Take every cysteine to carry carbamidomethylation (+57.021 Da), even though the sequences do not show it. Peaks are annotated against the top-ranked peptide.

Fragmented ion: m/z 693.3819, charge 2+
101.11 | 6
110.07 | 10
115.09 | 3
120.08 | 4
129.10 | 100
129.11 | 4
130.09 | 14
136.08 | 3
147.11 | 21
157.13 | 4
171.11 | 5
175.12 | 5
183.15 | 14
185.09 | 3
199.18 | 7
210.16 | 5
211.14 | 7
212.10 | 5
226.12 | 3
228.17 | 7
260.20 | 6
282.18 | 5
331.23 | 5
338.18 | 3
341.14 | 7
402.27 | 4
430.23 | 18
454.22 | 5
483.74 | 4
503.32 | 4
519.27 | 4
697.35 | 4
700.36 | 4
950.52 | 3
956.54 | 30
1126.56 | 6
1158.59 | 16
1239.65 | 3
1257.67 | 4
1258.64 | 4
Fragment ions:
101.11 → a1
129.10 → y1-H2O
130.09 → y1-NH3
147.11 → y1
210.16 → b2-H2O
211.14 → b2-NH3
212.10 → internal-PN
228.17 → b2
260.20 → y2
331.23 → y3
341.14 → internal-PNE
402.27 → y4
430.23 → b4
454.22 → internal-PNEL
483.74 → b9-H2O++
503.32 → y5
519.27 → b10-H2O++
956.54 → y9
1126.56 → b11
1158.59 → y11
1239.65 → b12
1257.67 → y12
Candidate: KVSDPNELTAALK (0.99)
Modified residues: none | Chemical formula: C60H104N16O21 | Error: -5.0 ppm | Intensity explained: 76% | Measured neutral mass: 1384.749 Da

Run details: The sample was digested using trypsin. Instrument and fragmentation method: Q Exactive, HCD.